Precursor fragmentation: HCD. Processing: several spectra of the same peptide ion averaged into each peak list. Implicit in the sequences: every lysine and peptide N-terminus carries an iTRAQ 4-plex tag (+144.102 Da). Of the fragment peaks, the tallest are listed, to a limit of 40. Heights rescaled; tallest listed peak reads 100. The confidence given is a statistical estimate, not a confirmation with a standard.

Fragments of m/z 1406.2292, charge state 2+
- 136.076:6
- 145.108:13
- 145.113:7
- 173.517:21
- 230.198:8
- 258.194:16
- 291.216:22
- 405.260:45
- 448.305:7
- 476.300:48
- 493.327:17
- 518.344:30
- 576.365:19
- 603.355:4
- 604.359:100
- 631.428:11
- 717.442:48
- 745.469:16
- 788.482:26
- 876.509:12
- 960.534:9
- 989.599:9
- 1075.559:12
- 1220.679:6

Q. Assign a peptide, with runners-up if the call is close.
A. LFAQLAGDDMEVSATELMNILNK
Posterior probability: 0.99

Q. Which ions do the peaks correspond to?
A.
| m/z | ion |
|---|---|
| 291.216 | y1 +K |
| 518.344 | y3 +LN |
| 631.428 | y4 +I |
| 745.469 | y5 +N |
| 876.509 | y6 +M |
| 989.599 | y7 +L |
| 258.194 | b1 +L |
| 405.260 | b2 +F |
| 476.300 | b3 +A |
| 604.359 | b4 +Q |
| 717.442 | b5 +L |
| 788.482 | b6 +A |
| 960.534 | b8 +GD |
| 1075.559 | b9 +D |
| 230.198 | a1 |
| 448.305 | a3 |
| 576.365 | a4 |
| 145.108 | cleaved tag |

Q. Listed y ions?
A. y1, y3, y4, y5, y6 and y7.

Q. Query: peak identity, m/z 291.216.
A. m/z 291.216 is assigned as y1, that is, the last residue (K), charge 1+.

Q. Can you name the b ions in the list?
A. b1, b2, b3, b4, b5, b6, b8 and b9.